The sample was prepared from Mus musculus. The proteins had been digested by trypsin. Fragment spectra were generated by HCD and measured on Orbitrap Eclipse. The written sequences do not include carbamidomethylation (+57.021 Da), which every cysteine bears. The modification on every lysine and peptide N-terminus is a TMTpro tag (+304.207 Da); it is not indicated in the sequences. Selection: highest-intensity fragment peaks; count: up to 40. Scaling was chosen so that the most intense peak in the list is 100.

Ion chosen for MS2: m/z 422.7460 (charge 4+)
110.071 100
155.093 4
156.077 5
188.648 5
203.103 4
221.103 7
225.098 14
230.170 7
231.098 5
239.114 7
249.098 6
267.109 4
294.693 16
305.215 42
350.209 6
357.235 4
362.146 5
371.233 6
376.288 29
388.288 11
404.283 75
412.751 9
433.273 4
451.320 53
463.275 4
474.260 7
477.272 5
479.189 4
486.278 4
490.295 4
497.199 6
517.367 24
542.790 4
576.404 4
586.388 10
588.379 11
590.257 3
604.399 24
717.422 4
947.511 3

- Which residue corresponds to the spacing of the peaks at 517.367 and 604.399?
  The separation is 87.032, consistent with serine (S) at residue mass 87.032.

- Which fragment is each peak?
  imm H = 110.071, TE-CO internal = 203.103, HT-H2O internal = 221.103, SH internal = 225.098, TE internal = 231.098, HT internal = 239.114, EH-H2O internal = 249.098, EH internal = 267.109, y2(2+) = 294.693, whole tag = 305.215, y3-H2O(2+) = 350.209, b4(2+) = 371.233, a1 = 376.288, b1 = 404.283, b5-H2O(2+) = 412.751, y1 = 451.320, y5(2+) = 474.260, b6-H2O(2+) = 477.272, b6(2+) = 486.278, HTEE internal = 497.199, b2 = 517.367, y6(2+) = 542.790, a3 = 576.404, b3-H2O = 586.388, y2 = 588.379, b3 = 604.399, y3 = 717.422, y5 = 947.511

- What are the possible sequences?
  VLSHTEEHK
Posterior probability: 0.99

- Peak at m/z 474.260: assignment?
  m/z 474.260: y5(2+), the last 5 residues (TEEHK), charge 2+.

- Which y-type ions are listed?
  y1, y2, y3, y5 and y6.

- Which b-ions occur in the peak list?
  b1, b2, b3, b4 and b6.